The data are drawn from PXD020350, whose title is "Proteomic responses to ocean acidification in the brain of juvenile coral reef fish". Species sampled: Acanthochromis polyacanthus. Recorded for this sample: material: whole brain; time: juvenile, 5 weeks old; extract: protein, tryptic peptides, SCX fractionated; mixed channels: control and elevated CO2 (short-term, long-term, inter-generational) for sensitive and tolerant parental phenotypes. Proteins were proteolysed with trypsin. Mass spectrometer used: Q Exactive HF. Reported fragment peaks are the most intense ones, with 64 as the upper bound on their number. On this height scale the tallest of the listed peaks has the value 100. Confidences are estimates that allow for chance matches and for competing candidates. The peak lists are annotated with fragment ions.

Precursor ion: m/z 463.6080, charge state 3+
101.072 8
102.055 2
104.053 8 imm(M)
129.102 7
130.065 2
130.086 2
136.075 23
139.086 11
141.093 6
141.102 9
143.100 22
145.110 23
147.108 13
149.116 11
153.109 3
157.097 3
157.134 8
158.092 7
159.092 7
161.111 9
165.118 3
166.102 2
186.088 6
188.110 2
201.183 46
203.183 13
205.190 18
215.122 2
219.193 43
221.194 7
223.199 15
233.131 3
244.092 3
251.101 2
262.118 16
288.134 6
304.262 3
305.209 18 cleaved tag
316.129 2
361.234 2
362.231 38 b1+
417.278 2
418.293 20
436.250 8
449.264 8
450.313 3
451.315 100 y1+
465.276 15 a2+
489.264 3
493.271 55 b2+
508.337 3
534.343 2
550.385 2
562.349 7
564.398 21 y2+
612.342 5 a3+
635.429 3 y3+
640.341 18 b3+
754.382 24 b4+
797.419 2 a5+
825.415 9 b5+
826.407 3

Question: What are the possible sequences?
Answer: [iTRAQ8plex]-GMFNALK[iTRAQ8plex] (99%)

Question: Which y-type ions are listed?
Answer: y1, y2 and y3.

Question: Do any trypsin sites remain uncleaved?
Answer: Zero missed sites.